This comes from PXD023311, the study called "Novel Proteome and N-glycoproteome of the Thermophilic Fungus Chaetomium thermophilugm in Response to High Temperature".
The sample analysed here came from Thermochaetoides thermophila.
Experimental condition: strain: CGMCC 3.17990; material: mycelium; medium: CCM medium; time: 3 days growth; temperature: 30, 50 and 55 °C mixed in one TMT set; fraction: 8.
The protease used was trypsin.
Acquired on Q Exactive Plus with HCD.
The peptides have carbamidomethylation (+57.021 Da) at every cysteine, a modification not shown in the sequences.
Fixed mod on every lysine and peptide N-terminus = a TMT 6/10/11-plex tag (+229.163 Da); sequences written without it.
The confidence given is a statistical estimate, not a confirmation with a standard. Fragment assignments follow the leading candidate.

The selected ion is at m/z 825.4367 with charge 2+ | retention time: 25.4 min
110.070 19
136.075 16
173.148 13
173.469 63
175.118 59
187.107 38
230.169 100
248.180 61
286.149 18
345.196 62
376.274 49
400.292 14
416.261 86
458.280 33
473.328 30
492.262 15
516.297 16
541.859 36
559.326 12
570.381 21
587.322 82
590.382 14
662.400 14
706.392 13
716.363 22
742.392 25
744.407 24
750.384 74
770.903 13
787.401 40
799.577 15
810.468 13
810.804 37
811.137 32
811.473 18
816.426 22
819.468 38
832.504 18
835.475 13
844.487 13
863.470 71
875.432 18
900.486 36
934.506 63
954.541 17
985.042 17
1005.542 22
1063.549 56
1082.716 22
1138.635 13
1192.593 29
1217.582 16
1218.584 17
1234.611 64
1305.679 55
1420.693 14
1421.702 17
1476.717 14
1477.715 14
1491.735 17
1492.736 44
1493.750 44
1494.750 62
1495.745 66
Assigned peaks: 175.118 is y1 | 416.261 is y3 | 716.363 is y6 | 787.401 is y7 | 900.486 is y8 | 1063.549 is y9 | 1192.593 is y10 | 1305.679 is y11 | 345.196 is b1 | 458.280 is b2 | 587.322 is b3 | 750.384 is b4 | 863.470 is b5 | 934.506 is b6 | 1005.542 is b7 | 1234.611 is b9 | 286.149 is y2-NH3 | 1217.582 is b9-NH3 | 559.326 is a3 | 835.475 is a5 | 816.426 is p-H2O²⁺ | 136.075 is Y immonium | 230.169 is intact tag | 1218.584 is b9-NH3 13C
Top candidate: DLEYLAANDLQR (99%)
Modified residues: only the fixed ones; Elemental formula: C69[13C]4H117N18[15N]O24; Precursor mass error: -2.1 ppm; Intensity explained: 51%; Bond coverage: 9 of 11; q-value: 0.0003; Source protein: Coatomer subunit alpha (CTHT_0049000, G0SB59); Taxon: Chaetomium thermophilum